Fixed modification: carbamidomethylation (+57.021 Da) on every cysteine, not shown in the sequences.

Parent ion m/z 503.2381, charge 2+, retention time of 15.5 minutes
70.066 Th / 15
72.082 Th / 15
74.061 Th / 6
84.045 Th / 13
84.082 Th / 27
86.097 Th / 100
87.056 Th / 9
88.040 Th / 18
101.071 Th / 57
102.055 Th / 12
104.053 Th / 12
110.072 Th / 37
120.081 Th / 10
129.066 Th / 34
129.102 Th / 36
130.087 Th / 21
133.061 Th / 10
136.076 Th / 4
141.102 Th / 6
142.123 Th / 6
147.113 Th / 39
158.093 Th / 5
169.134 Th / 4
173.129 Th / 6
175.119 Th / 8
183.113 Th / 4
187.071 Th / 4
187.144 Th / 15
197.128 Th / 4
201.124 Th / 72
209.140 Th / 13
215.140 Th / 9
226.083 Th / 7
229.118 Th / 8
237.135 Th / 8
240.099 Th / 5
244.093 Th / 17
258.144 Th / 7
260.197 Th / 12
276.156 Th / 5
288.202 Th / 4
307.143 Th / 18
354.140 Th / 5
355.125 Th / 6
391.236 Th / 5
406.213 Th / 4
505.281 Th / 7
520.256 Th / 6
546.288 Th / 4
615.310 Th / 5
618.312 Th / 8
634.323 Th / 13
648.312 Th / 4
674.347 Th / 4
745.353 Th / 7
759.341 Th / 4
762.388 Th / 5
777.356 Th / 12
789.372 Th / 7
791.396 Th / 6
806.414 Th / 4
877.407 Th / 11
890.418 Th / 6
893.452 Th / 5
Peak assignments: [(84.045, "Imm-E-H2O"), (84.082, "Imm-K-NH3"), (86.097, "Imm-L/I"), (87.056, "Imm-N"), (88.040, "Imm-D"), (101.071, "a2"), (102.055, "Imm-E"), (104.053, "Imm-M"), (129.066, "b2"), (129.102, "y1-H2O"), (130.087, "y1-NH3"), (147.113, "y1"), (187.071, "int AD"), (226.083, "b3-H2O"), (244.093, "b3"), (260.197, "y2"), (354.140, "b4-H2O"), (355.125, "b4-NH3"), (391.236, "y3"), (505.281, "y4"), (634.323, "y5"), (745.353, "y6-NH3"), (762.388, "y6"), (877.407, "y7")]
Likeliest peptide: GADQENMLK (0.99)
Modifications: none
Formula: C40H68N12O16S
Calculated mass: 1004.4597 Da
Residues the ladder does not order: G1-A2

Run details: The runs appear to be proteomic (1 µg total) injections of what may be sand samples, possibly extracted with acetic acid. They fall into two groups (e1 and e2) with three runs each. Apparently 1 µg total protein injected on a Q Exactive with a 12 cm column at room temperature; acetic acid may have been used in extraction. Proteins were subjected to digestion with trypsin. Dissociation method: HCD.